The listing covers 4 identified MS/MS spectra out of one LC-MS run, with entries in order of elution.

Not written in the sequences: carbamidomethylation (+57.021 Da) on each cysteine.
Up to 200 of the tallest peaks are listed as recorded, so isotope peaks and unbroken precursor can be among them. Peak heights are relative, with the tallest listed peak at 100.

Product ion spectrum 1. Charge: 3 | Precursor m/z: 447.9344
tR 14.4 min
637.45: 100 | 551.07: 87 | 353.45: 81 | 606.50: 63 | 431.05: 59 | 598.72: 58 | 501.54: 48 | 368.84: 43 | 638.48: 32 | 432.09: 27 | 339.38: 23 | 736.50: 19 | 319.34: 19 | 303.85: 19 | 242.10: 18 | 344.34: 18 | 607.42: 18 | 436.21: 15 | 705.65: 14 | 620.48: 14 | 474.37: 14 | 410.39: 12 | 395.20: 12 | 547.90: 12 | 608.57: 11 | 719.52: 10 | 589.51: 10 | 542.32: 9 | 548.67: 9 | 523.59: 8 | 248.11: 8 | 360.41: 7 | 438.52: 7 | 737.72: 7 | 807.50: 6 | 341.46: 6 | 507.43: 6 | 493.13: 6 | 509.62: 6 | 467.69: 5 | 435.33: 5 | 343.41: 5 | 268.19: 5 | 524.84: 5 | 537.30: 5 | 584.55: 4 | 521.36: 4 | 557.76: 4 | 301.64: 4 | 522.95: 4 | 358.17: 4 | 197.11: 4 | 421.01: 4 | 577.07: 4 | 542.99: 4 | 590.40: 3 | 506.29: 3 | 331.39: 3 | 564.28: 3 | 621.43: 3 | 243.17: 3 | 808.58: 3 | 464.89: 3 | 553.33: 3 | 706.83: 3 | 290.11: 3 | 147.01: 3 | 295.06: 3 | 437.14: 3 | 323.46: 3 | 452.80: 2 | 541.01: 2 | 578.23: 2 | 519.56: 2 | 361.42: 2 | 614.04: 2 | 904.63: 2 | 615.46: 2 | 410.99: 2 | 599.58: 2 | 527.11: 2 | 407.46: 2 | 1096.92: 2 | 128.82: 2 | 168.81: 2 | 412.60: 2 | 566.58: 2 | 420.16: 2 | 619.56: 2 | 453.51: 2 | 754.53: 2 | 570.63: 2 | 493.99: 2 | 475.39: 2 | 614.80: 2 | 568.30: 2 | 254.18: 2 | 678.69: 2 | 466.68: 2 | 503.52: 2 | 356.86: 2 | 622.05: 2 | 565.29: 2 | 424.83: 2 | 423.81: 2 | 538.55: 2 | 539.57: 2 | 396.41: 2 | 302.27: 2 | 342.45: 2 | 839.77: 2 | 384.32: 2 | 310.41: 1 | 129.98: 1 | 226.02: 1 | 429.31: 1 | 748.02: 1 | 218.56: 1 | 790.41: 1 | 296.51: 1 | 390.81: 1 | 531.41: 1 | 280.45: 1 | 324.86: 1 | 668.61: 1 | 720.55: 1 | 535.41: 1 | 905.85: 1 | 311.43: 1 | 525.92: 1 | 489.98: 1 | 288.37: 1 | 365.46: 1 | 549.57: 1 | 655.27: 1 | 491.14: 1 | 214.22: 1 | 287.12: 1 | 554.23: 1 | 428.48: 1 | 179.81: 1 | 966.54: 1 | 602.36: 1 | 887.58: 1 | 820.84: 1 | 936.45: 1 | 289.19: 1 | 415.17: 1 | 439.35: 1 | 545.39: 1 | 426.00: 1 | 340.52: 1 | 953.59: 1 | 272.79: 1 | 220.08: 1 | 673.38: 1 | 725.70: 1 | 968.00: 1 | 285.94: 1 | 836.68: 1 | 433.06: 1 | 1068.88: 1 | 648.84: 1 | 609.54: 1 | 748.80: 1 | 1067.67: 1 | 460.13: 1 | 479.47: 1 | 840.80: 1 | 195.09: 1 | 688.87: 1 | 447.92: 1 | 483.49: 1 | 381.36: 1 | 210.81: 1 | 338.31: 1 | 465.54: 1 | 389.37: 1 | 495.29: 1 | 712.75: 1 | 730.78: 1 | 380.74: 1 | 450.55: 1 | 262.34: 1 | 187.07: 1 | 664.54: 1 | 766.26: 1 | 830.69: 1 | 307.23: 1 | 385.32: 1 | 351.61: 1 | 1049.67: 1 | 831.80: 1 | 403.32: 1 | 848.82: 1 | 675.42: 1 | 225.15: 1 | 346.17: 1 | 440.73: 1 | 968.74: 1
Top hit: LKVPPAVNQFTK [0.99]
Matched intensity: 62%
Backbone bonds with an ion: 10 of 11
From protein: 60S ribosomal protein L7a (PHATRDRAFT_23079, B7GA10)
Protein positions: 66-77
Residues whose order the peaks leave open: L1-K2
Explained peaks: 242.10 = b2, 248.11 = y2, 303.85 = b6^2, 319.34 = y5^2, 341.46 = b3, 344.34 = b7-18^2, 353.45 = b7^2, 368.84 = y6^2, 395.20 = y3, 438.52 = b4, 439.35 = b4 13C, 452.80 = y8^2, 474.37 = b9^2, 501.54 = y9^2, 523.59 = y4, 547.90 = b10^2, 551.07 = y10^2, 589.51 = b11-18^2 or b6-17, 598.72 = b11^2, 606.50 = b6, 607.42 = b6 13C, 620.48 = y5-17, 621.43 = y5-17 13C, 637.45 = y5, 638.48 = y5 13C, 705.65 = b7, 706.83 = b7 13C, 719.52 = y6-17, 720.55 = y6-17 13C, 736.50 = y6, 807.50 = y7, 808.58 = y7 13C, 904.63 = y8

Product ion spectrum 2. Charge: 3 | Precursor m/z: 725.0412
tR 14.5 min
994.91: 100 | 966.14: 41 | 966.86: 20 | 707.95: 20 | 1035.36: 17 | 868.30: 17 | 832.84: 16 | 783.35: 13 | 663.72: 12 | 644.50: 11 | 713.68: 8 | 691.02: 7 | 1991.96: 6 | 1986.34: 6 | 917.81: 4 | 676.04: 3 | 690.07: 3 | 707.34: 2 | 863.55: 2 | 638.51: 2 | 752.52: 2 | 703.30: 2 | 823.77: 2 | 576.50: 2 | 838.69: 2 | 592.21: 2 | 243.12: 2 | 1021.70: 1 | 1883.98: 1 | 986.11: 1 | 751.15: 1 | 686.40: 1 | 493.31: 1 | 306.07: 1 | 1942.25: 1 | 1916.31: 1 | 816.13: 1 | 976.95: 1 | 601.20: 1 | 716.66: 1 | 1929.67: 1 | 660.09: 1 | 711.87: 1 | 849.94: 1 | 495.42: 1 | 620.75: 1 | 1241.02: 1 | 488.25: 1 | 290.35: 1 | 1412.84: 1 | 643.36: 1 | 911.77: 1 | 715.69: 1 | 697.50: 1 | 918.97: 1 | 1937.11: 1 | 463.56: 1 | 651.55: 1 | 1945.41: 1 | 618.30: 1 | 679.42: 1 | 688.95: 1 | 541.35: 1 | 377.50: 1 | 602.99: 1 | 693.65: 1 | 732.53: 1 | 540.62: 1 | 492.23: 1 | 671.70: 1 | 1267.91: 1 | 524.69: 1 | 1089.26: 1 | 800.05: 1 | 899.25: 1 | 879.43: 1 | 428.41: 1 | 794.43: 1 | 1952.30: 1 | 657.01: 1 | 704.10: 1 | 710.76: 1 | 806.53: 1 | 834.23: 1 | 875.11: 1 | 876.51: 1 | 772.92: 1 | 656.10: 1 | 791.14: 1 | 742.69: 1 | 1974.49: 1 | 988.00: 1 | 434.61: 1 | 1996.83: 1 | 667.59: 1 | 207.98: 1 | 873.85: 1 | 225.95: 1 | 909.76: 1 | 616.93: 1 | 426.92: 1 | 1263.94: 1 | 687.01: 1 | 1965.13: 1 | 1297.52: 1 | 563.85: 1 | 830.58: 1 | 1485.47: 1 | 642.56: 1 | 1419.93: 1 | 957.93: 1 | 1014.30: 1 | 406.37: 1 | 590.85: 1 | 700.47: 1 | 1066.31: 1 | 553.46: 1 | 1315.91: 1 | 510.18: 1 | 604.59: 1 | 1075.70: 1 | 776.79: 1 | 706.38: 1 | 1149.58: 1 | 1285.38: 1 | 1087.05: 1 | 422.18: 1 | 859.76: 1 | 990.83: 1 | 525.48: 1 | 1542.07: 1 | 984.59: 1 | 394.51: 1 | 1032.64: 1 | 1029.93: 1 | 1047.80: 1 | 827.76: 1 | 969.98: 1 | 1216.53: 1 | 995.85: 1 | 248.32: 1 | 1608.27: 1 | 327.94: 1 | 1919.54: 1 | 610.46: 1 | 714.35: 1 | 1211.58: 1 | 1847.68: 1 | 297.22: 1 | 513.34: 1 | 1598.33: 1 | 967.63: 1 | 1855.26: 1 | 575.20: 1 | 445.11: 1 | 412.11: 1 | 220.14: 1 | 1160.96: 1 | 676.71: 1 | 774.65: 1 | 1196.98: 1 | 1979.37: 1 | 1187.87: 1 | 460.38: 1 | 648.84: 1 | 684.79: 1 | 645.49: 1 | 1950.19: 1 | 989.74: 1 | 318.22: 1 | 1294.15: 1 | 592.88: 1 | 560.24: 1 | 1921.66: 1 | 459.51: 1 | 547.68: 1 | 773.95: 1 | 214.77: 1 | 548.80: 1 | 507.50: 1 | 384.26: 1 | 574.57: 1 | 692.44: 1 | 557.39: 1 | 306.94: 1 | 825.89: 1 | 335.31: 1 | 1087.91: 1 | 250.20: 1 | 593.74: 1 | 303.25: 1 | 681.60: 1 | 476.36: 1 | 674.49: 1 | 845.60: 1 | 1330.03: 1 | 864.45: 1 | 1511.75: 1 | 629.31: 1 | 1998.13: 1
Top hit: NAGPVAVTIETTRGDDGALTSK [0.90]
Matched intensity: 52%
Backbone bonds with an ion: 6 of 21
From protein: Uncharacterized protein (PHATRDRAFT_50236, B7GDE6)
Protein positions: 31-52
Residues whose order the peaks leave open: N1-A2, T8-K22
Explained peaks: 638.51 = y19-18^3, 644.50 = y19^3, 663.72 = y20^3, 783.35 = y15^2, 832.84 = y16^2, 868.30 = y17^2, 917.81 = y18^2, 966.14 = y19^2, 994.91 = y20^2

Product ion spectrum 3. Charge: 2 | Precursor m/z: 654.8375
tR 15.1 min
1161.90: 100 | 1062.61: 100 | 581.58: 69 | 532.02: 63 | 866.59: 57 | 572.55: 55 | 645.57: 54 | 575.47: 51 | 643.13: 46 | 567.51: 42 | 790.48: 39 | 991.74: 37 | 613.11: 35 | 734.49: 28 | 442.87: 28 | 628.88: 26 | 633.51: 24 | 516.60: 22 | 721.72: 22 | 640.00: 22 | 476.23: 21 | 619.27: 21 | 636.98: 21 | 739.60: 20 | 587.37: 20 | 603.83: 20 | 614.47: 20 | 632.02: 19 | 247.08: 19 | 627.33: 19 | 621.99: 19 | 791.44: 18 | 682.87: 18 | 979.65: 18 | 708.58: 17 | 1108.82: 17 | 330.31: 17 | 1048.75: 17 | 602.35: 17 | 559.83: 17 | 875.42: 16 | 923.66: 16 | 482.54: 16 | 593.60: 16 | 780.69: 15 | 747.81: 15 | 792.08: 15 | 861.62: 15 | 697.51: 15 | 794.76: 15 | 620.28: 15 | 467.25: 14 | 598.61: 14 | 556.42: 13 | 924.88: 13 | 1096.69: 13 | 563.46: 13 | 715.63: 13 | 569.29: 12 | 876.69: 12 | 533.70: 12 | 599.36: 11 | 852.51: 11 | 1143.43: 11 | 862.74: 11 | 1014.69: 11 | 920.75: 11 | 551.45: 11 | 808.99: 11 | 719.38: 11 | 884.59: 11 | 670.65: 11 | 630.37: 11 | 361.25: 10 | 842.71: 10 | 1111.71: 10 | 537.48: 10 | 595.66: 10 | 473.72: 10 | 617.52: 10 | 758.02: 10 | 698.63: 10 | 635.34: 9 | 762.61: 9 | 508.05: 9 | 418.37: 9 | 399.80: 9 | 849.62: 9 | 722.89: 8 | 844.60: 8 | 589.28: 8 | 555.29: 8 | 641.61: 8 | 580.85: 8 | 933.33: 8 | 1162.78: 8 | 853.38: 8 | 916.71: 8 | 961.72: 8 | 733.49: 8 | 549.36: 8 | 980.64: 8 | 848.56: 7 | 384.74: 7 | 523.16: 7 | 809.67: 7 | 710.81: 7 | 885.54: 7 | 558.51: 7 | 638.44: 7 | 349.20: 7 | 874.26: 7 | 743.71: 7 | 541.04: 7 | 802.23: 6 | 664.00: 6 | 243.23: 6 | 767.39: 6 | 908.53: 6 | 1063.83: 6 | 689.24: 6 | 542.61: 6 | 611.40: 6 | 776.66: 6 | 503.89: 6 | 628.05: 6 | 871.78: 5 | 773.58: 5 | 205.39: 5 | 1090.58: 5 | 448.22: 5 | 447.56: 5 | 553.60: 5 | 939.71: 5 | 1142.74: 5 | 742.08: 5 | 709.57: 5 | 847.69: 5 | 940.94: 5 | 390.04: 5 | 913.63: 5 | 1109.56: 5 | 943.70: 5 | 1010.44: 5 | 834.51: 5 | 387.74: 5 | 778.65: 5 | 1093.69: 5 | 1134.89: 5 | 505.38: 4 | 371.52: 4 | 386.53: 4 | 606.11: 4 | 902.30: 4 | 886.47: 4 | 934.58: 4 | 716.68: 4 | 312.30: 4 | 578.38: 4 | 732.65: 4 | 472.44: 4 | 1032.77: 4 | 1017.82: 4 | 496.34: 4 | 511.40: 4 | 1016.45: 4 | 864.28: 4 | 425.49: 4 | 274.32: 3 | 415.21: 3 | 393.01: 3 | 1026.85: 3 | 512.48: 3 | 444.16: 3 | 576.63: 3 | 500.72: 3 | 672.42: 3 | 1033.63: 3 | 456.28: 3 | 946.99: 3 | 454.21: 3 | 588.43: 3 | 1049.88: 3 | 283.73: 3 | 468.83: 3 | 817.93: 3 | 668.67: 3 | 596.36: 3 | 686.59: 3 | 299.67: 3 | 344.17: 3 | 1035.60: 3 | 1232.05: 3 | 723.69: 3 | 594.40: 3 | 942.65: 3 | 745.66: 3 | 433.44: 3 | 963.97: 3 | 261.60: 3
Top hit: LSELGSKFEAVE [0.99]
Matched intensity: 28%
Backbone bonds with an ion: 9 of 11
From protein: Plant heme peroxidase family profile domain-containing protein (PHATRDRAFT_47395, B7G386)
Protein positions: 320-331
Residues whose order the peaks leave open: G5-S6, F8-E9
Explained peaks: 247.08 = y2, 312.30 = b3-18, 330.31 = b3, 472.44 = a5, 532.02 = b10^2, 569.29 = b6-18, 581.58 = b11^2, 587.37 = b6, 588.43 = b6 13C, 598.61 = y11^2, 645.57 = prec-18^2, 697.51 = b7-18, 715.63 = b7, 716.68 = b7 13C, 844.60 = b8-18, 848.56 = y8-18, 866.59 = y8, 979.65 = y9, 980.64 = y9 13C, 991.74 = b9, 1062.61 = b10, 1108.82 = y10, 1161.90 = b11, 1162.78 = b11 13C

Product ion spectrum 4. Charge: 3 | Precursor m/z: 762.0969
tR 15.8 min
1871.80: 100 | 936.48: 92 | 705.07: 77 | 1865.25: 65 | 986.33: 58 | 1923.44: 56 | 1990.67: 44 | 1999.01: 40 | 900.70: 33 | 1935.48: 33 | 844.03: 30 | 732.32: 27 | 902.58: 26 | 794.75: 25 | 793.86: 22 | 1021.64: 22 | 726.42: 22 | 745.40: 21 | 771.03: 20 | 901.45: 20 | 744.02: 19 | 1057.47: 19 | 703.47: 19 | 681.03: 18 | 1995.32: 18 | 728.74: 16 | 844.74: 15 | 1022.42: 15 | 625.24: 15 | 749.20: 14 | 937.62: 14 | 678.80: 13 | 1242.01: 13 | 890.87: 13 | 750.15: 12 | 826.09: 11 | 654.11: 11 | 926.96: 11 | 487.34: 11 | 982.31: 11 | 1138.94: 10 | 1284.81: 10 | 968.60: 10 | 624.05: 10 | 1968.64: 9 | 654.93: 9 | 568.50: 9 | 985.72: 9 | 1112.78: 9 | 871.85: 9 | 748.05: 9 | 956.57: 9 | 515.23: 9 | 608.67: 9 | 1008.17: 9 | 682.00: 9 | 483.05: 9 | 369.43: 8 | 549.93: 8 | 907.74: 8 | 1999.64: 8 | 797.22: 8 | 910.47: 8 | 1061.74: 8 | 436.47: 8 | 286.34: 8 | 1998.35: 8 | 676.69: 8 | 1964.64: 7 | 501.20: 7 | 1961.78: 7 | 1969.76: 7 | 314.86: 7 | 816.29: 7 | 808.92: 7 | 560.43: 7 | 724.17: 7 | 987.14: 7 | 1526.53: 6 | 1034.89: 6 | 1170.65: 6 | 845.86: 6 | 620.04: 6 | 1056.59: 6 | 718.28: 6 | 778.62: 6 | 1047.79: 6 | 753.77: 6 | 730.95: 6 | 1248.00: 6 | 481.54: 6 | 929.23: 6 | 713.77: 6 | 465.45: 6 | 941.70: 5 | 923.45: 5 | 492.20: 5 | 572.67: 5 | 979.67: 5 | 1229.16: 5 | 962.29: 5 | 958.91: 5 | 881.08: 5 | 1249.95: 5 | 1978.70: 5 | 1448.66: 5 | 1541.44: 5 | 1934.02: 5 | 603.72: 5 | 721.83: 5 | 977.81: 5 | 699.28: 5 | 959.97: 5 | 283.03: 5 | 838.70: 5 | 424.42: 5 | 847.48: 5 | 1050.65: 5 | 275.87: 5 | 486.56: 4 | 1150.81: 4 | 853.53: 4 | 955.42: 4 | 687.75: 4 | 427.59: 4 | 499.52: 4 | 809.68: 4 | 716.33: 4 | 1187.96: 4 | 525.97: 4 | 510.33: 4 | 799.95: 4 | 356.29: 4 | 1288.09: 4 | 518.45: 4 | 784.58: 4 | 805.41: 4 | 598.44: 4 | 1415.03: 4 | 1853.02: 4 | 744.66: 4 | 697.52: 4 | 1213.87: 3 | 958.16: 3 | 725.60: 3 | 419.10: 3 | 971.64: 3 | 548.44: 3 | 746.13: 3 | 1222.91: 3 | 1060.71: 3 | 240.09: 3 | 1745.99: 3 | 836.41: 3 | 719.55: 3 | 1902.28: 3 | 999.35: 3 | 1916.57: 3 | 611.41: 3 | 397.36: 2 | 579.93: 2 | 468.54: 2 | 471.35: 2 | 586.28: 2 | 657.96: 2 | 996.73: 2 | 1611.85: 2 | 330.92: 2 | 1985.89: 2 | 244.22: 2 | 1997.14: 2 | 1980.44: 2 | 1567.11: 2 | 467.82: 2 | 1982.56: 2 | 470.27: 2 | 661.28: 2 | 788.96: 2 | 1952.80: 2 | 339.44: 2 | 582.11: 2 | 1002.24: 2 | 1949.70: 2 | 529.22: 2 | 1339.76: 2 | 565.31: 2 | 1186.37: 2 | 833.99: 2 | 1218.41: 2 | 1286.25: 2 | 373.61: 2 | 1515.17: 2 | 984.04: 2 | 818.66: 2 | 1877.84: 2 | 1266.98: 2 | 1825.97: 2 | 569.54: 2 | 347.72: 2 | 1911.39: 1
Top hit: TAAAVALTGVDKADEKQLELLK [0.98]
Matched intensity: 18%
Backbone bonds with an ion: 12 of 21
From protein: 60S ribosomal protein L7a (PHATRDRAFT_23079, B7GA10)
Protein positions: 187-208
Residues whose order the peaks leave open: G9-D11, A13-D14, E15-E19, L20-K22
Explained peaks: 244.22 = b3, 549.93 = b12^2, 657.96 = y11^2, 705.07 = y20^3, 726.42 = y6-17, 728.74 = y21^3, 793.86 = y14^2, 844.03 = y15^2, 853.53 = y7-18, 900.70 = y16^2, 936.48 = y17^2, 956.57 = b19^2, 985.72 = y18^2, 1056.59 = y20^2, 1284.81 = b14

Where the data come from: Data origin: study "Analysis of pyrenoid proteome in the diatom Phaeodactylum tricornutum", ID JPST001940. The biological material was derived from Phaeodactylum tricornutum. Enzymatic digestion was performed using trypsin. The peptides were measured on LTQ Orbitrap. Low-resolution MS/MS; allow 0.5 m/z on fragment masses.